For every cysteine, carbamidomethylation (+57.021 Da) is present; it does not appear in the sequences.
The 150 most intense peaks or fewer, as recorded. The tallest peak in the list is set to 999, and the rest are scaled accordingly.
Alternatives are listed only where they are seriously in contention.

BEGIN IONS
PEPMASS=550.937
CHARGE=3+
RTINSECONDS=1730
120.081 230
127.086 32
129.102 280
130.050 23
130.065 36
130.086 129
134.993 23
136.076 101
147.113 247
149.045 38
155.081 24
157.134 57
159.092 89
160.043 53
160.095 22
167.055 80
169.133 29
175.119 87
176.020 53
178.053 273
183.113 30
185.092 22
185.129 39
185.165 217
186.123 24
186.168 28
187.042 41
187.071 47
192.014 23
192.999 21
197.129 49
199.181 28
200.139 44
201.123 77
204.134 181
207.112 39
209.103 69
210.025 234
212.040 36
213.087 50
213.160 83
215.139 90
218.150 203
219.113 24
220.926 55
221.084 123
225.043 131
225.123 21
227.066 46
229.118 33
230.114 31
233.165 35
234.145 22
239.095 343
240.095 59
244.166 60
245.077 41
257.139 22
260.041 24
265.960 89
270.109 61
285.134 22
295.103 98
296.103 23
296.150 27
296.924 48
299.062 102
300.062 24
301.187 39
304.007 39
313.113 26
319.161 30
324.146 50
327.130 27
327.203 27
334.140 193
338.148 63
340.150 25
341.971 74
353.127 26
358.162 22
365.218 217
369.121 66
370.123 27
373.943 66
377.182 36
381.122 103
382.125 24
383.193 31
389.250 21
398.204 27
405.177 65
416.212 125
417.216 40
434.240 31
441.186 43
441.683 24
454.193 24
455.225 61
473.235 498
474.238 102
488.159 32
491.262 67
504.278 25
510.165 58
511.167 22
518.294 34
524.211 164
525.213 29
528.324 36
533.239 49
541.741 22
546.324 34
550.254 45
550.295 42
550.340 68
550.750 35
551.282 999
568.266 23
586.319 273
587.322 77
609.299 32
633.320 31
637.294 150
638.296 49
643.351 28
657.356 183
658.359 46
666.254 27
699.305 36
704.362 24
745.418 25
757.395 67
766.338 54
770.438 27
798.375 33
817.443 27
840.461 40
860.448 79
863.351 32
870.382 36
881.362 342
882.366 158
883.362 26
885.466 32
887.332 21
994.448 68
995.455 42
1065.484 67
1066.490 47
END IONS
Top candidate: AHEGEIEDLALGPDGK
Est. probability: 99%
Not ruled out: none in contention
Calculated mass: 1649.7897 Da
Share of listed intensity explained: 35%
Backbone bonds with an ion: 13 of 15
Neutral mass: 1649.789 Da
Labelled peaks: 129.102 y1-H2O, 130.086 y1-NH3, 147.113 y1, 186.123 y2-H2O, 204.134 y2, 209.103 b2, 270.109 int. GPD, 319.161 y3, 327.130 int. GPDG, 338.148 b3, 340.150 int. IED-H2O, 358.162 int. IED, 383.193 int. LGPD, 398.204 y4-H2O, 416.212 y4, 417.216 y4 isotope, 441.186 b8^2+, 441.683 b8^2+ isotope, 455.225 y5-H2O, 473.235 y5, 474.238 y5 isotope, 524.211 b5, 525.213 b5 isotope, 586.319 y6, 587.322 y6 isotope, 609.299 b12-H2O^2+, 637.294 b6, 638.296 b6 isotope, 657.356 y7, 658.359 y7 isotope, 766.338 b7, 770.438 y8, 863.351 b8-H2O, 881.362 b8, 882.366 b8 isotope, 883.362 b8 2nd isotope, 885.466 y9, 994.448 b9, 995.455 b9 isotope, 1065.484 b10, 1066.490 b10 isotope

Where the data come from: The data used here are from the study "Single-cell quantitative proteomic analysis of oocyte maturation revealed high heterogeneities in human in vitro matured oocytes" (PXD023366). Origin (species): Homo sapiens. Conditions of this sample: material: oocyte (single cell); time: germinal vesicle stage; treatment: none (immature). The sample was digested using trypsin. The mass spectrometer used was Q Exactive HF, with HCD as the fragmentation method.